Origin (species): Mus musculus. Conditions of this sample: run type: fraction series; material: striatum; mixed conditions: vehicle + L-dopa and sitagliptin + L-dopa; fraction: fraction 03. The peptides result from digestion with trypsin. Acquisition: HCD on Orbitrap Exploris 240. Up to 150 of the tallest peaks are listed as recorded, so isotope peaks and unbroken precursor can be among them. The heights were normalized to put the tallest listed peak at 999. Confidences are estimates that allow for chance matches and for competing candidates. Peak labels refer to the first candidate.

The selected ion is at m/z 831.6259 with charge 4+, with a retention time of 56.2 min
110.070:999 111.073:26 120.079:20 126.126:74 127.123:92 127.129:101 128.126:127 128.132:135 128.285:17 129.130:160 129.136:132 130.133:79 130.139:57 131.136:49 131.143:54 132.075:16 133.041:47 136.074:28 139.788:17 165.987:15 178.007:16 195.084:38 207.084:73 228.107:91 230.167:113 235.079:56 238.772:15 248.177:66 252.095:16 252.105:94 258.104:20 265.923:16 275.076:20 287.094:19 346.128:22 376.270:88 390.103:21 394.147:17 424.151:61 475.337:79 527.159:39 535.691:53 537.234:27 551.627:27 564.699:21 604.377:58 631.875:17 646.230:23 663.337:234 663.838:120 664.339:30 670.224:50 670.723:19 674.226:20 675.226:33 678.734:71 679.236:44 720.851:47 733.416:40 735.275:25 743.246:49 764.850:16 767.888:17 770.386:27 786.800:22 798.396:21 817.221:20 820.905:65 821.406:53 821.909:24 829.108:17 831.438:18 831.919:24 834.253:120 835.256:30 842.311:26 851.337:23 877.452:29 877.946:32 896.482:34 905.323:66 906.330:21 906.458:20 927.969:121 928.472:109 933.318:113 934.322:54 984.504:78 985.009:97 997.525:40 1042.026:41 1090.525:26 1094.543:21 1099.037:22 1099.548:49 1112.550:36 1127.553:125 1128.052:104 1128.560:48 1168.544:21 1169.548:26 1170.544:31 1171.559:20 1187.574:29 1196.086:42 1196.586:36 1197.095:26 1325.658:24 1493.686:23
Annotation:
- 376.270: y(1)
- 475.337: y(2)
- 604.377: y(3)
- 733.416: y(4)
- 896.482: y(5)
- 997.525: y(6)
- 1112.550: y(7)
- 1325.658: y(9)
- 663.337: y(9)^2+
- 720.851: y(10)^2+
- 770.386: y(11)^2+
- 820.905: y(12)^2+
- 877.452: y(13)^2+
- 927.969: y(14)^2+
- 984.504: y(15)^2+
- 1042.026: y(16)^2+
- 1099.037: y(17)^2+
- 1127.553: y(18)^2+
- 1196.086: y(19)^2+
- 252.105: b(2)
- 527.159: b(4)
- 674.226: b(5)
- 834.253: b(6)
- 933.318: b(7)
- 535.691: b(8)^2+
- 678.734: b(11)^2+
- 735.275: b(12)^2+
- 1094.543: y(7)-18
- 1090.525: y(17)-17^2+
- 1187.574: y(19)-17^2+
- 235.079: b(2)-17
- 817.221: b(6)-17
- 670.224: b(11)-17^2+
- 646.230: a(5)
- 905.323: a(7)
- 195.084: internal-HG
- 275.076: internal-NC(+57.02)
- 287.094: internal-GND
- 390.103: internal-NC(+57.02)D
- 424.151: internal-HGND
- 110.070: imm(H)
- 120.079: imm(F)
- 133.041: imm(C(cam))
- 136.074: imm(Y)
- 230.167: tag ion
- 126.126: tag reporter
- 127.123: tag reporter
- 127.129: tag reporter
- 128.126: tag reporter
- 128.132: tag reporter
- 129.130: tag reporter
- 129.136: tag reporter
- 130.133: tag reporter
- 130.139: tag reporter
- 131.136: tag reporter
- 131.143: tag reporter
- 111.073: imm(H) isotope
- 663.838: y(9)^2+ isotope
- 664.339: y(9)^2+ 2nd isotope
- 670.723: b(11)-17^2+ isotope
- 679.236: b(11)^2+ isotope
- 821.406: y(12)^2+ isotope
- 821.909: y(12)^2+ 2nd isotope
- 835.256: b(6) isotope
- 877.946: y(13)^2+ isotope
- 906.330: a(7) isotope
- 928.472: y(14)^2+ isotope
- 934.322: b(7) isotope
- 985.009: y(15)^2+ isotope
- 1099.548: y(17)^2+ isotope
- 1128.052: y(18)^2+ isotope
- 1128.560: y(18)^2+ 2nd isotope
- 1196.586: y(19)^2+ isotope
- 1197.095: y(19)^2+ 2nd isotope
Candidates:
  HNC(+57.02)DFC(+57.02)VHGNDITLTVDGRDTYEEVK(+229.16) | 0.99
Formula: C137[13C]4H216N39[15N]O49S2
Precursor mass error: -13.3 ppm
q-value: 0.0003
Organism: Mus musculus
Precursor neutral mass: 3322.474 Da